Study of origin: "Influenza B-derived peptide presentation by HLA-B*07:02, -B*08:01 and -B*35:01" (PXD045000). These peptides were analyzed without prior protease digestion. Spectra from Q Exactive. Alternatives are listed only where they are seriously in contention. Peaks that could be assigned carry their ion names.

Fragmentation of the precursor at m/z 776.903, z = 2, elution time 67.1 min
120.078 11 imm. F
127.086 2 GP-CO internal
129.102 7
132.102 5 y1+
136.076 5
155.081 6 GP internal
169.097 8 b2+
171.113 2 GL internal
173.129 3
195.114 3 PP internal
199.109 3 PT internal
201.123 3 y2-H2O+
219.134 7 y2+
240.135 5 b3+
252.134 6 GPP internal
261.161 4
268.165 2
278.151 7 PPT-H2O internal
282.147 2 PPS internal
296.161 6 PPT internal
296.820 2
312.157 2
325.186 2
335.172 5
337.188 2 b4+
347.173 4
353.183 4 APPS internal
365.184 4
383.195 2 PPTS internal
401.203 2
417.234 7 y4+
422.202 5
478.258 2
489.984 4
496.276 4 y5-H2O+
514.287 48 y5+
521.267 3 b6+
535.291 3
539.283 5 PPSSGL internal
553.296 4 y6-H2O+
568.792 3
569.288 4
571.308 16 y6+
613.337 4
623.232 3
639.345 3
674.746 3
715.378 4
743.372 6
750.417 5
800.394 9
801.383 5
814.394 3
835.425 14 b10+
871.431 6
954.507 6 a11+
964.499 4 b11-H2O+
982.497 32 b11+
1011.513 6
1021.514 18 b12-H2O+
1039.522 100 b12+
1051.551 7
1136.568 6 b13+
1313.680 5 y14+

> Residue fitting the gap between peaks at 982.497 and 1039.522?
Delta = 57.025; match: glycine (G) (residue mass 57.021).

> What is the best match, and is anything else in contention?
APAPPSSGLGFGPPTSL (99%)